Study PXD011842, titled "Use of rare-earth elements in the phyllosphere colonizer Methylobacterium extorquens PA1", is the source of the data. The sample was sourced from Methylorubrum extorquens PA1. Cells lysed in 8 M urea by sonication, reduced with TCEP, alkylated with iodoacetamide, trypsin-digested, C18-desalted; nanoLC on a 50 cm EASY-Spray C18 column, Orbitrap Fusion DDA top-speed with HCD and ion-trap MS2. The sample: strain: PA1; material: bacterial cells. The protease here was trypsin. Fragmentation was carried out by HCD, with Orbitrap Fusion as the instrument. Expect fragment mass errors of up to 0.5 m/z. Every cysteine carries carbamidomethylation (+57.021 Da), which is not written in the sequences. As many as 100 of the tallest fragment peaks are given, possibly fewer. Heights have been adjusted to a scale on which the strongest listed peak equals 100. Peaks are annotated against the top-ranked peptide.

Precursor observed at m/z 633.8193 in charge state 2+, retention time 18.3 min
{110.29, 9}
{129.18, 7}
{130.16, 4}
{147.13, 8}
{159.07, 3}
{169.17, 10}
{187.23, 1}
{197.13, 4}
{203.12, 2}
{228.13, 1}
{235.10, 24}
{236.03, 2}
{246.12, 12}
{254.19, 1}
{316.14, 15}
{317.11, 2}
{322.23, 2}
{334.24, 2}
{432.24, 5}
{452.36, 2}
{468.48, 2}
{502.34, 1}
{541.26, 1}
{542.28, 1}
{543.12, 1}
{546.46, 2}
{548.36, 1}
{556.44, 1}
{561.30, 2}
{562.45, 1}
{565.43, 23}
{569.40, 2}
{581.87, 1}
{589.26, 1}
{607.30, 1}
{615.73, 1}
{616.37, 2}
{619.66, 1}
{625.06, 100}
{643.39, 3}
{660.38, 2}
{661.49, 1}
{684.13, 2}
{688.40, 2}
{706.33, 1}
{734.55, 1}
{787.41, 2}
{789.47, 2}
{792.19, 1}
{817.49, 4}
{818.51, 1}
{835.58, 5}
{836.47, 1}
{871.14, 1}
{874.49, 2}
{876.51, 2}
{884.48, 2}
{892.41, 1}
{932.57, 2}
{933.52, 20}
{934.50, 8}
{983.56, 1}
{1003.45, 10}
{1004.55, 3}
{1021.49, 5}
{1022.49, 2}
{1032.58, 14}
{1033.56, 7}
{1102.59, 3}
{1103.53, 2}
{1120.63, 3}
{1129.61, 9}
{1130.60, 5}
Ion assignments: y(1)-H2O 129.18, y(1) 147.13, b(2) 235.10, y(2) 246.12, b(3)-H2O 316.14, y(4) 432.24, y(5) 561.30, y(11)++ 565.43, p-H2O++ 625.06, y(6)-NH3 643.39, y(6) 660.38, b(8)-H2O 817.49, b(8)-H2O isotope 818.51, b(8) 835.58, b(8) isotope 836.47, y(8) 876.51, y(9) 933.52, y(9) isotope 934.50, b(10)-H2O 1003.45, b(10)-H2O isotope 1004.55, b(10) 1021.49, b(10) isotope 1022.49, y(10) 1032.58, y(10) isotope 1033.56, b(11)-H2O 1102.59, b(11)-H2O isotope 1103.53, b(11) 1120.63, y(11) 1129.61, y(11) isotope 1130.60
Top candidate: HPVGSEVEGEVK
Chance of being right: 0.99
Chemical formula: C54H87N15O20; Calculated mass: 1265.6252 Da; Mass error: -0.9 ppm; Backbone bonds with an ion: 9 of 11; Protein: 30S ribosomal protein S1 (rpsA, A0A1S1P200); Protein positions: 371-382; Taxon: Methylorubrum extorquens